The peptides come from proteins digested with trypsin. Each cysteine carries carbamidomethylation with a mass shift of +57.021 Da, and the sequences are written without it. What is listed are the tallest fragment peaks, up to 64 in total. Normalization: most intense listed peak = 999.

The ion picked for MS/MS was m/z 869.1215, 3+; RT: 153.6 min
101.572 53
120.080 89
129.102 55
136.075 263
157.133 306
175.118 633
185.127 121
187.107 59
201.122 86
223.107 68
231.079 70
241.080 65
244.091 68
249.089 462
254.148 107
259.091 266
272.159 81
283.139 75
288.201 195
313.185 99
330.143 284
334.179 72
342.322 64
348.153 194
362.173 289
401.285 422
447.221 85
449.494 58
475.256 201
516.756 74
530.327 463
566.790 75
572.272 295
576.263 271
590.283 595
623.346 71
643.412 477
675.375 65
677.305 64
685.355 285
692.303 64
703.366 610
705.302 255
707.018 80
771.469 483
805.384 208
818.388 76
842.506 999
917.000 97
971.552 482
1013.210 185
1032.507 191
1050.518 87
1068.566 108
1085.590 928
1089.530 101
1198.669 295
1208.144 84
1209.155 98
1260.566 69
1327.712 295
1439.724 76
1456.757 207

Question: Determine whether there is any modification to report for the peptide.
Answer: Yes, the peptide is modified: oxidation on M1 and formylation on T15.

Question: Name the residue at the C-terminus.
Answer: Arginine (R)

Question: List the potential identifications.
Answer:
1. M(ox)TLIDIPYSVEELNT(fo)AQLELIR: 0.90

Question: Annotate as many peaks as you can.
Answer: y1 at 175.118, y2 at 288.201, y3 at 401.285, y4 at 530.327, y5 at 643.412, y6 at 771.469, y7 at 842.506, y8 at 971.552, y9 at 1085.590, y10 at 1198.669, y11 at 1327.712, y12 at 1456.757, b2 at 249.089, b3 at 362.173, b4 at 475.256, b5 at 590.283, b6 at 703.366, b9 at 1050.518, y9-NH3 at 1068.566, y12-NH3 at 1439.724, b2-H2O at 231.079, b5-H2O at 572.272, b6-H2O at 685.355, b9-H2O at 1032.507, a3 at 334.179, a6 at 675.375, internal SV at 187.107, internal EE-H2O at 241.080, internal NT(fo) at 244.091, internal EE at 259.091, internal AQL at 313.185, internal PYS-H2O at 330.143, internal PYS at 348.153, internal PYSV at 447.221, internal PYSVE at 576.263, internal PYSVEE at 705.302, imm. Y at 136.075

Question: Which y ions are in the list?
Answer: y1, y2, y3, y4, y5, y6, y7, y8, y9, y10, y11 and y12.